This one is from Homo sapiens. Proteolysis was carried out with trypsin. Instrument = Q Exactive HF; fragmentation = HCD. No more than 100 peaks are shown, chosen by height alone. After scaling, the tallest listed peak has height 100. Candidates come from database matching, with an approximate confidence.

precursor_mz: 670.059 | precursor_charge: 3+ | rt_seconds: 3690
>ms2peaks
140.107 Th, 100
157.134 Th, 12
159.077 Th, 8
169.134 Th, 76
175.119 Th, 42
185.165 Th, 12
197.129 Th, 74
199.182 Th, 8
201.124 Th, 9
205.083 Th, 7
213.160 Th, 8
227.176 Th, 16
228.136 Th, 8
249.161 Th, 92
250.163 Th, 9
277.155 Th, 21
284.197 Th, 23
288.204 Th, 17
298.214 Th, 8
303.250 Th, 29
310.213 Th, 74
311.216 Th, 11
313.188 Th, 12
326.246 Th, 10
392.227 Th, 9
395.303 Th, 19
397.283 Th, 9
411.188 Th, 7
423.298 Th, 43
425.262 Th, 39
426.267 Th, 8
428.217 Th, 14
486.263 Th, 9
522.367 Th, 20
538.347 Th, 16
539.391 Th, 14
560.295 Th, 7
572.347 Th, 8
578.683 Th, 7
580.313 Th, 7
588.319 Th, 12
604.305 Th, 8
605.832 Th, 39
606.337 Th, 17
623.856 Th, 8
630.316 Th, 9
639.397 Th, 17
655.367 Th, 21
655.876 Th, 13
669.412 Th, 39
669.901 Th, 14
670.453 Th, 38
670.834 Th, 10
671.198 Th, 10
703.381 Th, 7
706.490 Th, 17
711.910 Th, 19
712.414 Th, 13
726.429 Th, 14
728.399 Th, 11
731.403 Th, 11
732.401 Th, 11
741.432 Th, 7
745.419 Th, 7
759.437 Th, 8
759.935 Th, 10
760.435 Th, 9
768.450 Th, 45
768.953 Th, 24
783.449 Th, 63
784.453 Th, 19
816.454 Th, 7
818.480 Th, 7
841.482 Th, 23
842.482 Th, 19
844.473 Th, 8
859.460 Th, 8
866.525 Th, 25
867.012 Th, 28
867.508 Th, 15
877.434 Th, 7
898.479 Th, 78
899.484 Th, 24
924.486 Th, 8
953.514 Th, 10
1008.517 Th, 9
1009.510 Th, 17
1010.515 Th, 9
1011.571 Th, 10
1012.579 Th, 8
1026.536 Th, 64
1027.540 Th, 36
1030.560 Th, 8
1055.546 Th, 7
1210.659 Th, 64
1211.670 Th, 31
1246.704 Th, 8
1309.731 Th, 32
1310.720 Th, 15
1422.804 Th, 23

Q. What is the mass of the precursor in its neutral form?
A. 2007.155 Da, obtained as 3 × (m/z − 1.00728).

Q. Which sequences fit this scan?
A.
1) LYPVLLVK(prop)QDGSTIHIR (very likely, 90%)

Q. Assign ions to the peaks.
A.
249.16,a2
898.48,y8
169.13,int PV-28
197.13,int PV
310.21,int PVL
1026.54,y9
1210.66,y10
783.45,y7
768.45,y13^2+
423.30,int PVLL
175.12,y1
605.83,y10^2+
425.26,y3
1027.54,y9 iso1
1309.73,y11
1211.67,y10 iso1
899.48,y8 iso1
768.95,y13^2+ iso1
284.20,int VK(prop)
1422.80,y12
277.16,b2
655.37,y11^2+
522.37,int PVLLV
711.91,y12^2+
784.45,y7 iso1
288.20,y2
1009.51,y9-17
639.40,y5
606.34,y10^2+ iso1
706.49,int PVLLVK(prop)
538.35,y4
227.18,int LL
428.22,int K(prop)QD
726.43,y6
712.41,y12^2+ iso1
313.19,int K(prop)Q
185.17,int VL-28
311.22,int PVL iso1
326.25,int VLL
759.94,y13-17^2+
760.44,y13-17^2+ iso1
397.28,int LVK(prop)
250.16,a2 iso1
392.23,y7^2+
1008.52,y9-18
1010.52,y9-17 iso1
213.16,int VL
199.18,int LL-28
426.27,y3 iso1